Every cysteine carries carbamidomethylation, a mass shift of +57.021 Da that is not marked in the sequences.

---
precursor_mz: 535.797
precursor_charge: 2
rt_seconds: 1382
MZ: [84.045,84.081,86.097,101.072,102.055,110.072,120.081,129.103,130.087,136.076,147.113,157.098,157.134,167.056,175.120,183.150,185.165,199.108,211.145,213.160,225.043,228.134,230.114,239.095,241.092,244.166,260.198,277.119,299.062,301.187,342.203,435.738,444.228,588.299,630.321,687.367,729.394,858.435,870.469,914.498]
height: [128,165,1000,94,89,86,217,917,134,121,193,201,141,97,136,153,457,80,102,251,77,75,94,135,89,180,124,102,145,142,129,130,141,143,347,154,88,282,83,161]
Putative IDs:
1) GVGGLVDTQPK (99%)
Formula: C46H79N13O16
Monoisotopic mass: 1069.5768 Da
Share of listed intensity explained: 57%
Backbone bonds with an ion: 5 of 10
Stretches of unproven order: G1-V2, G3-L5, D7-Q9
Fragment annotation:
84.045 → immonium Q-NH3
84.081 → immonium K-NH3
86.097 → immonium L/I
101.072 → immonium Q
129.103 → a2
130.087 → y1-NH3
147.113 → y1
157.098 → b2
185.165 → internal-LV-CO
213.160 → internal-LV
228.134 → internal-GGL
230.114 → internal-TQ
244.166 → y2
588.299 → y5
687.367 → y6
914.498 → y9

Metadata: The runs appear to be proteomic (1 µg total) injections of what may be sand samples, possibly extracted with acetic acid. They fall into two groups (e1 and e2) with three runs each. Peptides were produced with trypsin as the protease. Fragment ions were generated by HCD.